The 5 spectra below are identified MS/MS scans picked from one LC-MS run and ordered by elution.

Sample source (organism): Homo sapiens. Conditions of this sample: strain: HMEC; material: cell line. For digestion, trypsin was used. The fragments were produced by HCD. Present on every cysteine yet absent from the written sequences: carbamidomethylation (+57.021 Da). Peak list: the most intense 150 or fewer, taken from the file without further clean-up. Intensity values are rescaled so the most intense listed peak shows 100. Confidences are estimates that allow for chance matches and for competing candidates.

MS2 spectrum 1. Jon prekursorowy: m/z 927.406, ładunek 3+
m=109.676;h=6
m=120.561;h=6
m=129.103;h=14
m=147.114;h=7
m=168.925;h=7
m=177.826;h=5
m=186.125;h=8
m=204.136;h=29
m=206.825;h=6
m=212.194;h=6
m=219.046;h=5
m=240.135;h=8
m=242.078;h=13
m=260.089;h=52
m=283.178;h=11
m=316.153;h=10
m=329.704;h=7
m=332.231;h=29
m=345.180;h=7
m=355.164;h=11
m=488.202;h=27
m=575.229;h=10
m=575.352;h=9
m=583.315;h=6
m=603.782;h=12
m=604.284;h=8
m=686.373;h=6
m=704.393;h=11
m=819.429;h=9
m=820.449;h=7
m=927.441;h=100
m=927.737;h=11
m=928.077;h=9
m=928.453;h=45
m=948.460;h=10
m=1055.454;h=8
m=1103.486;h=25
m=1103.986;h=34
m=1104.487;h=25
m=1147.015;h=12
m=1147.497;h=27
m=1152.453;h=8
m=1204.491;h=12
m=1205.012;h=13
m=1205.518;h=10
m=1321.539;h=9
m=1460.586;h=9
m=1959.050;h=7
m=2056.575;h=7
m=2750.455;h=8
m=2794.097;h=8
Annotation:
147.114	y1
204.136	y2
332.231	y3
575.352	y5
704.393	y6
819.429	y7
948.460	y8
603.782	y10^2
1103.486	y19^2
1147.015	y20^2
1204.491	y21^2
260.089	b3
488.202	b5
575.229	b6
129.103	y1-H2O
186.125	y2-H2O
686.373	y6-H2O
242.078	b3-H2O
355.164	b4-H2O
283.178	internal-PGK
316.153	internal-SLD
604.284	y10^2 iso1
1103.986	y19^2 iso1
1104.487	y19^2 iso2
Top candidate: N[+0.9840]GSLDSPGKQDTEEDEEEDEKDKGK (prob. 99%)
Formula: C110H174N30O54; Organism: Homo sapiens

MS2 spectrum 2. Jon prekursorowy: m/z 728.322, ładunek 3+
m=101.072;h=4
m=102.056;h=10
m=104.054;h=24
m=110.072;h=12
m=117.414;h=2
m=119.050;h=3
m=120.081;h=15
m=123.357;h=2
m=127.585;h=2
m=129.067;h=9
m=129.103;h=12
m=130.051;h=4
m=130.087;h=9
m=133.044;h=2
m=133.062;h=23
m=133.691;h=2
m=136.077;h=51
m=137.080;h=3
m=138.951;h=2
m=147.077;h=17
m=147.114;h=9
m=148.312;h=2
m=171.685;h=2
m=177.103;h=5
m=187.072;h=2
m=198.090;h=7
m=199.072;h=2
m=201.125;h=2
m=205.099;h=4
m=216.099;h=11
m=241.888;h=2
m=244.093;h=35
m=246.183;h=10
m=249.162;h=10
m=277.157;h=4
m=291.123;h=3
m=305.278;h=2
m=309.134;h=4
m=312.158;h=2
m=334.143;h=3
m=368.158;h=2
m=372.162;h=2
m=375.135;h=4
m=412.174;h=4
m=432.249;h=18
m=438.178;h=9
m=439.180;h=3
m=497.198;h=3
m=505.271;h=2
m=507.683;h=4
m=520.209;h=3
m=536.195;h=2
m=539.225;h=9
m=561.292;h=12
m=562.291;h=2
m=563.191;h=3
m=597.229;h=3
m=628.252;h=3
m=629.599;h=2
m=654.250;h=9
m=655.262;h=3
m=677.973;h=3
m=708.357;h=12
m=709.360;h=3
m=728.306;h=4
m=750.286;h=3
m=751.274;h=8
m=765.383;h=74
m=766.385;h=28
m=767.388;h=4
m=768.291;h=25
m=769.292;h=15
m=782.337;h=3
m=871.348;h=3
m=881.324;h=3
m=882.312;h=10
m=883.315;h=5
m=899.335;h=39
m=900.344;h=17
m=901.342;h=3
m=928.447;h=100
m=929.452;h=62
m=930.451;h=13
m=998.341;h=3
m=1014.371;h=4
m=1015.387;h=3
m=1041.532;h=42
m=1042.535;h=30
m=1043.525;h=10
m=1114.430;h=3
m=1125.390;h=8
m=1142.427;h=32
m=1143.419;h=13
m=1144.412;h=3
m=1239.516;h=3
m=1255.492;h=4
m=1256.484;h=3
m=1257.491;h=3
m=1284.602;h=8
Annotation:
147.114	y1
246.183	y2
432.249	y4
561.292	y5
708.357	y6
765.383	y7
928.447	y8
1041.532	y9
1284.602	y11
309.134	b3
438.178	b4
539.225	b5
654.250	b6
768.291	b7
899.335	b8
1014.371	b9
507.683	b9^2
1142.427	b10
1255.492	b11
628.252	b11^2
129.103	y1-H2O
130.087	y1-NH3
291.123	b3-H2O
750.286	b7-H2O
751.274	b7-NH3
881.324	b8-H2O
882.312	b8-NH3
1125.390	b10-NH3
871.348	a8
1114.430	a10
177.103	internal-GF-CO
187.072	internal-EG
205.099	internal-GF
216.099	internal-N[+0.9840]Q-CO
244.093	internal-N[+0.9840]Q
249.162	internal-IY-CO
277.157	internal-IY
334.143	internal-GFE
368.158	internal-HET
375.135	internal-MN[+0.9840]Q
101.072	immonium Q
102.056	immonium E
104.054	immonium M
110.072	immonium H
120.081	immonium F
136.077	immonium Y
137.080	immonium Y iso1
439.180	b4 iso1
562.291	y5 iso1
709.360	y6 iso1
766.385	y7 iso1
767.388	y7 iso2
769.292	b7 iso1
883.315	b8-NH3 iso1
900.344	b8 iso1
901.342	b8 iso2
929.452	y8 iso1
930.451	y8 iso2
1042.535	y9 iso1
Top candidate: GNHETDNMN[+0.9840]QIYGFEGEVK (prob. 98%)
Formula: C92H135N25O35S; Organism: Homo sapiens

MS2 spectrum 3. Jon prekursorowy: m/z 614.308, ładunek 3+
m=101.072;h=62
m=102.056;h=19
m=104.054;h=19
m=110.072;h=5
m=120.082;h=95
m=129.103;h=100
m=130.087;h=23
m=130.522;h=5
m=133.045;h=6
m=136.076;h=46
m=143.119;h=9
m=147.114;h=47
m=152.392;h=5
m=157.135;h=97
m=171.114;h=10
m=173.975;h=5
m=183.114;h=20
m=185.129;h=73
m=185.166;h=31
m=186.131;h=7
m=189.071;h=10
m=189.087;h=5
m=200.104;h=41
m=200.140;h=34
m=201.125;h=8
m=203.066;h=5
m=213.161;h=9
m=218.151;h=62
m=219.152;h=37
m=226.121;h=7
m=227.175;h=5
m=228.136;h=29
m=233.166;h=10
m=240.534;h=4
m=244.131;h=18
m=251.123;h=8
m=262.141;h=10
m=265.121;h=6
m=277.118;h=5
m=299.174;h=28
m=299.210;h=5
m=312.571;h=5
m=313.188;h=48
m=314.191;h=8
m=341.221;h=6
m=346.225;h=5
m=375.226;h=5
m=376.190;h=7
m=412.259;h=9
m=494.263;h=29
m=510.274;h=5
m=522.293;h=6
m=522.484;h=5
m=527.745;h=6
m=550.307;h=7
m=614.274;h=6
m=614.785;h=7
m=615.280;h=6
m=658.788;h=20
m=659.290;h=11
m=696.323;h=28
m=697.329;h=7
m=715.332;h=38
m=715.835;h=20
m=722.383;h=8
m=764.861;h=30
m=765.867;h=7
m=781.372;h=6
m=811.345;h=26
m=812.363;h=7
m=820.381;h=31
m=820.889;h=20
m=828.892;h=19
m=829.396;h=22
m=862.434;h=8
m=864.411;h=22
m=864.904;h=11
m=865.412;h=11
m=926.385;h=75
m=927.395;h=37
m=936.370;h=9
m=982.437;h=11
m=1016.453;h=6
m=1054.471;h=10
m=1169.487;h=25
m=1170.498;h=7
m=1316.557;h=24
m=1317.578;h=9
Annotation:
147.114	y1
218.151	y2
494.263	y4
696.323	y6
811.345	y7
926.385	y8
1054.471	y9
527.745	y9^2
1169.487	y10
1316.557	y11
658.788	y11^2
715.332	y12^2
764.861	y13^2
828.892	y14^2
864.411	y15^2
185.129	b2
313.188	b3
412.259	b4
129.103	y1-H2O
130.087	y1-NH3
200.140	y2-H2O
201.125	y2-NH3
820.381	y14-NH3^2
157.135	a2
185.166	internal-VI-CO
200.104	internal-AQ
203.066	internal-DS
213.161	internal-VI
228.136	internal-QV
244.131	internal-DK
277.118	internal-FE
299.174	internal-AQV
341.221	internal-QVI
376.190	internal-IFD
101.072	immonium Q
102.056	immonium E
120.082	immonium F
186.131	b2 iso1
314.191	b3 iso1
659.290	y11^2 iso1
697.329	y6 iso1
715.835	y12^2 iso1
820.889	y14-NH3^2 iso1
829.396	y14^2 iso1
927.395	y8 iso1
1170.498	y10 iso1
Top candidate: LAQVIFDKN[+0.9840]DSDFEAK (prob. 99%)
Formula: C82H125N19O29; Organism: Homo sapiens

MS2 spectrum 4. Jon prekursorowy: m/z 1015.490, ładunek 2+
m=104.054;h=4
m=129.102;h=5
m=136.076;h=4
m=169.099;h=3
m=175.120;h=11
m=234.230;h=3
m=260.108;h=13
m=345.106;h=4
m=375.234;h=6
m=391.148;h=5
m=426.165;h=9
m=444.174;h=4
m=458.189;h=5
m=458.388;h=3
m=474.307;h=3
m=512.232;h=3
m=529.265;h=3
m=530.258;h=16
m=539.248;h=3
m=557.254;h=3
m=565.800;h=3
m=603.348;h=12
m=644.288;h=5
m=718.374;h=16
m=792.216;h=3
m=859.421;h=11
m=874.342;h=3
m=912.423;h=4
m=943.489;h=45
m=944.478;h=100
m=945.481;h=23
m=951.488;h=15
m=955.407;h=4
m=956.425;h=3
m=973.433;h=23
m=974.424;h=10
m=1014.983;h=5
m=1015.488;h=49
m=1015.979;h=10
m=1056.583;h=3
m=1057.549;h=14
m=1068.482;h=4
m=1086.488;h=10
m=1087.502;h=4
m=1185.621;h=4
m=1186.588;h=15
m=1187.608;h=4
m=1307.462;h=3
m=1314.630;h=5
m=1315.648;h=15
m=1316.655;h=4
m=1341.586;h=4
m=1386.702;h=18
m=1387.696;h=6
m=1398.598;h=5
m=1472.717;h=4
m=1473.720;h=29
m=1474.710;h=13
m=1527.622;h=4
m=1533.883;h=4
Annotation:
175.120	y1
375.234	y3
474.307	y4
603.348	y5
718.374	y6
944.478	y8
1057.549	y9
1186.588	y10
1315.648	y11
1386.702	y12
1473.720	y13
444.174	b5
557.254	b6
644.288	b7
973.433	b10
1086.488	b11
426.165	b5-H2O
539.248	b6-H2O
955.407	b10-H2O
1068.482	b11-H2O
129.102	a2
529.265	a6
1015.488	precursor^2
345.106	internal-GDGD
945.481	y8 iso1
1316.655	y11 iso1
1387.696	y12 iso1
Top candidate: VGDGDLSAEEIPEN[+0.9840]EVSLR (prob. 99%)
Formula: C84H136N22O36; Organism: Homo sapiens

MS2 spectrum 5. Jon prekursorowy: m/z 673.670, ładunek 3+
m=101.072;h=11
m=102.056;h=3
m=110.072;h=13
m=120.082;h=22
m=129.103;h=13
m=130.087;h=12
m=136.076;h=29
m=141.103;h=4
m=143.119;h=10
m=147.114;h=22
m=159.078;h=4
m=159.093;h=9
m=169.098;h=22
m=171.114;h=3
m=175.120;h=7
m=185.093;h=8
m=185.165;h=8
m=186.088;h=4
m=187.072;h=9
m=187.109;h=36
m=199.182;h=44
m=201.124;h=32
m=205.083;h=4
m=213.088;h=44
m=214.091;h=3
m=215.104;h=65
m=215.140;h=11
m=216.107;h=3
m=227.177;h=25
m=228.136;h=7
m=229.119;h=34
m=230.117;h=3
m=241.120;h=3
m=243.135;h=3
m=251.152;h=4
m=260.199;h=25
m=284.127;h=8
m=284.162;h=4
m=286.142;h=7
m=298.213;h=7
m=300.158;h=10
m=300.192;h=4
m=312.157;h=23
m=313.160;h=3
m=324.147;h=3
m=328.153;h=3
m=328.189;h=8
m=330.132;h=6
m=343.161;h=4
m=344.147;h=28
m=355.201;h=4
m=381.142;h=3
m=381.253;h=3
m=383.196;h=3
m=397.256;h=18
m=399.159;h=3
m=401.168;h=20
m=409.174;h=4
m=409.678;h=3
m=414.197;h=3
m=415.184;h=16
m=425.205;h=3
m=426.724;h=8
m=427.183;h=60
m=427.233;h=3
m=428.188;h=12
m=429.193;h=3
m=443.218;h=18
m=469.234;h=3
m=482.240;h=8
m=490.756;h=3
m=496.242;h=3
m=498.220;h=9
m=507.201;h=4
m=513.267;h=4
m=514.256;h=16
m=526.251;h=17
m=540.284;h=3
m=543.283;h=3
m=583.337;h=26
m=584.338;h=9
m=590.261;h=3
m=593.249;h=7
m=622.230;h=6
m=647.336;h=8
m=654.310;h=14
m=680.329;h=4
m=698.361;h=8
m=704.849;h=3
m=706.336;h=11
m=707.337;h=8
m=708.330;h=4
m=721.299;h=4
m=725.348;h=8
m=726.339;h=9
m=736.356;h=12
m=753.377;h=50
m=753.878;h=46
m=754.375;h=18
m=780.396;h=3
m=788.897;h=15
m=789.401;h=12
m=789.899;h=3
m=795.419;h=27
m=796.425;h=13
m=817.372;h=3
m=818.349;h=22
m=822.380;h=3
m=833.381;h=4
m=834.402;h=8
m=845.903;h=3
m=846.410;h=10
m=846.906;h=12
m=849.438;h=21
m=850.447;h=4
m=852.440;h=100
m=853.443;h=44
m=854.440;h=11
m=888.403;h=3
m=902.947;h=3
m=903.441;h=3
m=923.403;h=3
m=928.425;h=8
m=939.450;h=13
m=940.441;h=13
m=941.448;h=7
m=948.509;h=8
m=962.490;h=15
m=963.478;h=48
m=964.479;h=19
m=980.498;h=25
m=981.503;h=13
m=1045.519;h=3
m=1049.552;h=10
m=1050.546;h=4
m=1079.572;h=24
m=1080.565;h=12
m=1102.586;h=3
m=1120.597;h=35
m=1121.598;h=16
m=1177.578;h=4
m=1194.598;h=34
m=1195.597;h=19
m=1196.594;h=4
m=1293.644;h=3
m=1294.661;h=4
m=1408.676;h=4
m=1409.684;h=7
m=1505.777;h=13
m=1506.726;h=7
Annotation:
147.114	y1
260.199	y2
397.256	y3
583.337	y4
698.361	y5
795.419	y6
852.440	y7
426.724	y7^2
980.498	y8
490.756	y8^2
1079.572	y9
540.284	y9^2
1194.598	y10
647.336	y11^2
704.849	y12^2
753.377	y13^2
788.897	y14^2
846.410	y15^2
902.947	y16^2
215.104	b2
328.189	b3
443.218	b4
514.256	b5
726.339	b7
940.441	b9
129.103	y1-H2O
130.087	y1-NH3
962.490	y8-H2O
963.478	y8-NH3
482.240	y8-NH3^2
1177.578	y10-NH3
425.205	b4-H2O
496.242	b5-H2O
708.330	b7-H2O
923.403	b9-NH3
928.425	b17-NH3^2
187.109	a2
300.192	a3
141.103	internal-AP-CO
159.078	internal-N[+0.9840]A-CO
169.098	internal-AP
185.093	internal-PD-CO
186.088	internal-QG
187.072	internal-N[+0.9840]A
201.124	internal-DI-CO
213.088	internal-PD
228.136	internal-VQ
229.119	internal-DI
251.152	internal-HL
284.127	internal-N[+0.9840]AP
300.158	internal-IN[+0.9840]A
312.157	internal-PDV
324.147	internal-WH
330.132	internal-DVD
343.161	internal-DVQ
344.147	internal-DIN[+0.9840]
383.196	internal-APDV
415.184	internal-DIN[+0.9840]A
427.183	internal-PDVD
526.251	internal-PDVDV
654.310	internal-PDVDVQ
101.072	immonium Q
110.072	immonium H
159.093	immonium W
214.091	internal-PD iso1
216.107	b2 iso1
313.160	internal-PDV iso1
428.188	internal-PDVD iso1
429.193	internal-PDVD iso2
584.338	y4 iso1
753.878	y13^2 iso1
754.375	y13^2 iso2
789.401	y14^2 iso1
789.899	y14^2 iso2
796.425	y6 iso1
846.906	y15^2 iso1
853.443	y7 iso1
854.440	y7 iso2
903.441	y16^2 iso1
941.448	b9 iso1
964.479	y8-NH3 iso1
981.503	y8 iso1
1195.597	y10 iso1
1196.594	y10 iso2
Top candidate: VDIN[+0.9840]APDVDVQGPDWHLK (prob. 99%)
Formula: C90H135N23O30; Organism: Homo sapiens